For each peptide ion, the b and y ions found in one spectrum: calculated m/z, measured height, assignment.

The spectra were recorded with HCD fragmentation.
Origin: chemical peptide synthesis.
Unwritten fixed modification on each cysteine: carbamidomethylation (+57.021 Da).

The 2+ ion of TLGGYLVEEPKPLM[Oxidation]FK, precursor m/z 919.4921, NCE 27
(147.113 5) <y1>; (215.139 11) <b2>; (272.160 4) <b3>; (294.181 18) <y2>; (329.182 10) <b4>;
(441.217 10) <y3>; (492.245 28) <b5>; (554.301 2) <y4>; (567.797 3) <y9^2>; (605.329 26) <b6>;
(617.331 6) <y10^2>; (651.353 50) <y5>; (673.873 22) <y11^2>; (704.398 19) <b7>; (755.405 14) <y12^2>;
(772.905 2) <b14^2>; (779.448 4) <y6>; (783.915 20) <y13^2>; (812.426 84) <y14^2>; (833.440 11) <b8>;
(846.439 4) <b15^2>; (868.968 8) <y15^2>; (876.501 100) <y7>; (962.483 20) <b9>; (1005.544 31) <y8>;
(1134.586 73) <y9>; (1187.631 3) <b11>; (1233.655 64) <y10>; (1346.739 34) <y11>; (1397.767 3) <b13>;
(1544.803 4) <b14>; (1566.824 2) <y13>; (1623.845 14) <y14>; (1691.871 2) <b15>

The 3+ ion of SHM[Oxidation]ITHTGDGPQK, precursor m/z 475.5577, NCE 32
(147.113 30) <y1>; (225.098 100) <b2>; (275.171 4) <y2>; (293.636 2) <b5^2>; (301.151 2) <y6^2>;
(362.166 13) <b6^2>; (372.134 14) <b3>; (372.224 4) <y3>; (412.690 4) <b7^2>; (420.204 11) <y8^2>;
(429.246 35) <y4>; (441.200 2) <b8^2>; (470.728 6) <y9^2>; (485.218 7) <b4>; (498.714 9) <b9^2>;
(527.225 41) <b10^2>; (544.273 6) <y5>; (575.751 8) <b11^2>; (586.265 7) <b5>; (600.788 15) <y11^2>;
(601.294 39) <y6>; (639.780 2) <b12^2>; (702.342 37) <y7>; (723.324 2) <b6>; (839.401 6) <y8>;
(940.448 7) <y9>; (996.420 2) <b9>

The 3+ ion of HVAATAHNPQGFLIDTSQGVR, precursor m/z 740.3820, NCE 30
(175.119 10) <y1>; (237.135 100) <b2>; (308.172 9) <b3>; (331.209 6) <y3>; (344.680 38) <b7^2>;
(379.209 5) <b4>; (401.701 82) <b8^2>; (450.228 10) <b9^2>; (480.257 5) <b5>; (514.257 25) <b10^2>;
(542.768 37) <b11^2>; (546.299 9) <y5>; (551.294 30) <b6>; (616.302 47) <b12^2>; (647.347 48) <y6>;
(672.844 23) <b13^2>; (688.353 20) <b7>; (709.375 66) <y13^2>; (729.386 7) <b14^2>; (762.374 61) <y7>;
(766.397 7) <y14^2>; (786.900 7) <b15^2>; (802.395 47) <b8>; (834.926 12) <y15^2>; (837.423 2) <b16^2>;
(870.445 2) <y16^2>; (875.458 63) <y8>; (920.969 2) <y17^2>; (956.487 8) <y18^2>; (988.542 43) <y9>;
(992.006 78) <y19^2>; (1041.540 14) <y20^2>; (1135.611 16) <y10>; (1192.632 58) <y11>; (1320.691 8) <y12>;
(1344.681 2) <b13>; (1417.743 64) <y13>; (1531.786 7) <y14>

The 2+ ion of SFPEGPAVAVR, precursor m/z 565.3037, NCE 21
(235.108 4) <b2>; (448.253 100) <y9^2>; (612.383 1) <y6>; (669.404 2) <y7>; (895.500 7) <y9>

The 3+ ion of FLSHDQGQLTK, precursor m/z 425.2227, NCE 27
(147.113 11) <y1>; (248.160 13) <y2>; (261.160 6) <b2>; (300.642 2) <b5^2>; (361.245 7) <y3>;
(463.738 47) <y8^2>; (489.303 2) <y4>; (507.254 100) <y9^2>; (546.325 10) <y5>; (563.796 57) <y10^2>;
(674.383 7) <y6>; (785.358 2) <b7>; (789.410 27) <y7>; (913.416 2) <b8>; (926.469 3) <y8>

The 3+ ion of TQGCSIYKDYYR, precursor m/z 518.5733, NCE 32
(175.119 9) <y1>; (230.114 21) <b2>; (287.135 1) <b3>; (338.182 6) <y2>; (372.687 8) <y5^2>;
(454.219 14) <y6^2>; (501.246 31) <y3>; (510.761 7) <y7^2>; (554.277 23) <y8^2>; (616.273 41) <y4>;
(634.292 12) <y9^2>; (662.803 100) <y10^2>; (726.832 7) <y11^2>; (744.367 32) <y5>; (907.431 48) <y6>;
(1020.515 8) <y7>; (1107.547 15) <y8>

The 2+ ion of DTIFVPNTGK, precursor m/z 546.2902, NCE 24
(217.082 18) <b2>; (305.182 1) <y3>; (330.166 18) <b3>; (438.253 16) <y8^2>; (477.234 15) <b4>;
(516.278 68) <y5>; (576.303 7) <b5>; (615.346 40) <y6>; (762.414 100) <y7>; (875.499 18) <y8>

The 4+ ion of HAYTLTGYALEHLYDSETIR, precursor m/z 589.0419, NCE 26
(175.119 12) <y1>; (209.103 4) <b2>; (288.203 11) <y2>; (344.177 14) <b6^2>; (372.167 4) <b3>;
(389.251 14) <y3>; (454.219 5) <b8^2>; (473.214 42) <b4>; (518.293 4) <y4>; (537.267 9) <y13^3>;
(546.280 4) <b10^2>; (567.283 21) <y9^2>; (586.298 42) <b5>; (589.956 7) <y15^3>; (605.325 19) <y5>;
(631.804 16) <y10^2>; (679.330 5) <b12^2>; (687.346 14) <b6>; (688.346 44) <y11^2>; (720.352 16) <y6>;
(723.865 100) <y12^2>; (735.872 5) <b13^2>; (744.367 35) <b7>; (805.396 40) <y13^2>; (833.907 86) <y14^2>;
(883.416 23) <y7>; (884.431 44) <y15^2>; (907.431 5) <b8>; (996.500 16) <y8>; (1133.559 4) <y9>

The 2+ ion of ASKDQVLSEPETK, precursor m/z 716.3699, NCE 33
(147.113 10) <y1>; (159.076 3) <b2>; (248.160 47) <y2>; (287.171 6) <b3>; (377.203 3) <y3>;
(402.198 23) <b4>; (474.256 100) <y4>; (530.257 10) <b5>; (603.298 10) <y5>; (629.325 15) <b6>;
(637.335 21) <y11^2>; (680.851 8) <y12^2>; (690.330 36) <y6>; (742.409 8) <b7>; (803.415 49) <y7>;
(829.441 3) <b8>; (902.483 25) <y8>; (958.484 10) <b9>; (1030.542 12) <y9>; (1145.568 26) <y10>;
(1184.579 3) <b11>; (1273.663 2) <y11>

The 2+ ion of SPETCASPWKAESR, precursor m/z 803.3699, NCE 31
(175.119 9) <y1>; (185.092 25) <b2>; (262.151 45) <y2>; (314.135 24) <b3>; (391.194 11) <y3>;
(415.182 18) <b4>; (437.233 1) <y7^2>; (462.231 26) <y4>; (480.749 4) <y8^2>; (575.213 11) <b5>;
(590.326 14) <y5>; (596.282 13) <y10^2>; (646.250 13) <b6>; (646.806 54) <y11^2>; (711.328 26) <y12^2>;
(733.282 12) <b7>; (759.854 51) <y13^2>; (776.405 5) <y6>; (873.458 100) <y7>; (960.490 62) <y8>;
(1016.414 2) <b9>; (1031.527 48) <y9>; (1144.509 4) <b10>; (1191.557 42) <y10>; (1215.546 7) <b11>;
(1292.605 29) <y11>; (1344.589 10) <b12>; (1421.648 15) <y12>; (1431.621 3) <b13>

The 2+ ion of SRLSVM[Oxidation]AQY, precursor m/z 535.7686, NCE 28
(182.081 44) <y1>; (244.140 4) <b2>; (310.140 10) <y2>; (345.684 60) <b6^2>; (357.224 3) <b3>;
(381.202 40) <b7^2>; (444.257 8) <b4>; (445.232 11) <b8^2>; (528.212 3) <y4>; (543.325 48) <b5>;
(690.360 100) <b6>; (761.397 57) <b7>; (889.456 59) <b8>

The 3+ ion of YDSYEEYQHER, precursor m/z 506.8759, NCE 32
(175.119 34) <y1>; (221.114 3) <y3^2>; (279.098 50) <b2>; (304.162 36) <y2>; (366.130 12) <b3>;
(366.675 12) <y5^2>; (431.196 17) <y6^2>; (441.220 67) <y3>; (495.717 35) <y7^2>; (569.279 55) <y4>;
(577.249 41) <y8^2>; (620.765 65) <y9^2>; (678.279 41) <y10^2>; (732.342 89) <y5>; (861.385 91) <y6>;
(990.428 100) <y7>; (1153.491 8) <y8>

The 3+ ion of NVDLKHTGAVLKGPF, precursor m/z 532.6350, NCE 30
(214.119 19) <b2>; (263.139 19) <y2>; (320.160 22) <y3>; (329.146 6) <b3>; (330.708 2) <y6^2>;
(404.719 2) <b7^2>; (433.230 2) <b8^2>; (445.261 3) <y9^2>; (448.255 12) <y4>; (468.749 3) <b9^2>;
(513.790 13) <y10^2>; (518.283 6) <b10^2>; (561.340 19) <y5>; (577.838 11) <y11^2>; (634.380 15) <y12^2>;
(660.408 6) <y6>; (667.383 3) <b13^2>; (691.893 100) <y13^2>; (731.445 4) <y7>; (741.427 9) <y14^2>;
(788.466 10) <y8>; (889.514 7) <y9>; (1026.573 7) <y10>

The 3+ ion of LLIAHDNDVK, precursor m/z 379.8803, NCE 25
(147.113 33) <y1>; (181.108 2) <y3^2>; (227.175 36) <b2>; (246.181 100) <y2>; (364.172 64) <y6^2>;
(399.691 64) <y7^2>; (456.233 85) <y8^2>; (475.251 7) <y4>; (512.775 53) <y9^2>; (590.278 16) <y5>;
(727.337 18) <y6>; (798.374 26) <y7>; (911.458 1) <y8>